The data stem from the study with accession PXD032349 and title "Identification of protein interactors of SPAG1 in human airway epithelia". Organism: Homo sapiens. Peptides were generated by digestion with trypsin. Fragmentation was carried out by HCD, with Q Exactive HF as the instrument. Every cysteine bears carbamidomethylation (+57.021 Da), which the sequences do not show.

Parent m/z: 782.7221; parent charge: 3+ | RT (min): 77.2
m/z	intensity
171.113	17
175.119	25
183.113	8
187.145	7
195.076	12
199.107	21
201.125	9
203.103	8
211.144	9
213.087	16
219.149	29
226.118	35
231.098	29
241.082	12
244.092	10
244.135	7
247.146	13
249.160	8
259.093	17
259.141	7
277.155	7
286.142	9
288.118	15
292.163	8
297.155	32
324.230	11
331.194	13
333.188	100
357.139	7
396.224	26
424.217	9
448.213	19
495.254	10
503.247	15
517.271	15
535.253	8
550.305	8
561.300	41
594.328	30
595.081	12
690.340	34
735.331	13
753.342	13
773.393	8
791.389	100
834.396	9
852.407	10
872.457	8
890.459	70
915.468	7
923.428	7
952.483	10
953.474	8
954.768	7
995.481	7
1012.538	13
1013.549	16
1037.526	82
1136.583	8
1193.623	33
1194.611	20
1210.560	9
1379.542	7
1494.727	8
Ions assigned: {"175.119": "y1 +R", "333.188": "y3 +GT", "448.213": "y4 +D", "561.300": "y5 +L", "690.340": "y6 +E", "791.389": "y7 +T", "890.459": "y8 +V", "1037.526": "y9 +F", "1193.623": "y11 +GV", "259.093": "b2 +EE", "753.342": "b7", "852.407": "b8 +V", "1210.560": "b12", "259.141": "y2-NH3", "241.082": "b2-H2O", "735.331": "b7-H2O", "834.396": "b8-H2O", "231.098": "a2", "171.113": "int AV", "183.113": "int VT-H2O", "199.107": "int PT", "201.125": "int VT", "219.149": "int VF-CO", "226.118": "int PQ", "247.146": "int VF", "286.142": "int EGV", "288.118": "int TEG", "297.155": "int PQA", "396.224": "int PQAV", "424.217": "int PTPQ", "495.254": "int PTPQA", "594.328": "int PTPQAV"}
Candidates:
1) EEPTPQAVATEGVFVTELDGTR: 99%
Mods: none | Error: +2.5 ppm | Matched intensity: 74% | Bond coverage: 13 of 21 | Protein match: Dynein axonemal assembly factor 1 (DNAAF1, Q8NEP3) | Protein positions: 509-530 | Precursor neutral mass: 2345.144 Da | Order not shown by the fragments: P3-A7, A9-E11, G20-T21